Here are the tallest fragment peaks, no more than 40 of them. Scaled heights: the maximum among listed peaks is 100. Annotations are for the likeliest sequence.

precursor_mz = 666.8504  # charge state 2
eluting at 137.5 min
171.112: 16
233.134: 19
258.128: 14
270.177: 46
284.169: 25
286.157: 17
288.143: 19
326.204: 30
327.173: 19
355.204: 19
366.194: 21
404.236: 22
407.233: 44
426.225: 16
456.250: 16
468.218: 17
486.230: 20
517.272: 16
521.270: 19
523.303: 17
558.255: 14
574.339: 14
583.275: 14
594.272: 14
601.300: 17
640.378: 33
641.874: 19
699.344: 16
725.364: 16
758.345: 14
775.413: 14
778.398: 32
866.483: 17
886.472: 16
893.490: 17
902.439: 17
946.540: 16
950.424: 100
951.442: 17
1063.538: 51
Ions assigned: y_3 +PYK = 407.233, y_4 +N = 521.270, y_6 +WA = 778.398, y_8 +GD = 950.424, y_9 +L = 1063.538, b_2 +LG = 171.112, b_3 +V = 270.177, y_11-H2O^2 = 601.300
Best match: LGVLGDWANPYK (prob. 99%)
Chemical formula: C63H93N15O17; Monoisotopic mass: 1331.6874 Da; Explained intensity: 36%; Bonds covered: 6 of 11; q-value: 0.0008; Precursor neutral mass: 1331.686 Da; Residues the ladder does not order: L1-G2, G5-D6, W7-A8, P10-K12

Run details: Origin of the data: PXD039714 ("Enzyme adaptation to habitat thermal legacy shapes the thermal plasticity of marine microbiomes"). Experimental condition: organism: marine sediment microbial community; material: marine sediment proteome. Digestion enzyme: trypsin. The measurements were made on TripleTOF 5600.